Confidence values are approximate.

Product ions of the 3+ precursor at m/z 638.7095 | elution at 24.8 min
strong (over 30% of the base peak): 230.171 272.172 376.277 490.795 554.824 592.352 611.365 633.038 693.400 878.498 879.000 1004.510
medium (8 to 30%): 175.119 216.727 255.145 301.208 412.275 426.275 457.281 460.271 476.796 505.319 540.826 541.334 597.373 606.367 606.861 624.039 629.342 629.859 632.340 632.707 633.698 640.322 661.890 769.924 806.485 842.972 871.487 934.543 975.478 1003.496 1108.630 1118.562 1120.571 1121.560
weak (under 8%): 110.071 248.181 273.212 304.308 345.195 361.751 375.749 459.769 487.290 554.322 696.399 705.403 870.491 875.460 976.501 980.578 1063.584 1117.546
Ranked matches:
* [+229.1629]-K[+229.1629]YTEQITSEK[+229.1629] (99%)
PTMs: a TMT 6/10/11-plex tag on the N-terminus, a TMT 6/10/11-plex tag on K1 and a TMT 6/10/11-plex tag on K10
Chemical formula: C77[13C]12H147N16[15N]3O26
Share of listed intensity explained: 51%
Organism: Rattus norvegicus
Fragment annotation: b5 2+ 554.82, y4 693.40, tag ion 230.17, b6 2+ 611.37, y3 592.35, precursor-NH3 3+ 633.04, b4 2+ 490.80, y1 376.28, precursor-H2O 3+ 632.71, b7 2+ 661.89, y5 806.49, y2 505.32, b3 2+ 426.28, y6 934.54, b9 2+ 769.92, b5 1108.63, y7 1063.58, b2 2+ 375.75, b4 980.58, b8-H2O 2+ 696.40, b8 2+ 705.40

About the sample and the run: The specimen is from Rattus norvegicus. Conditions of this sample: material: adenohypophysis; multiplexed conditions: negative control and GnRH (gonadorelin) treated. Digest: trypsin. MS2 spectra: HCD, acquired on Q Exactive HF.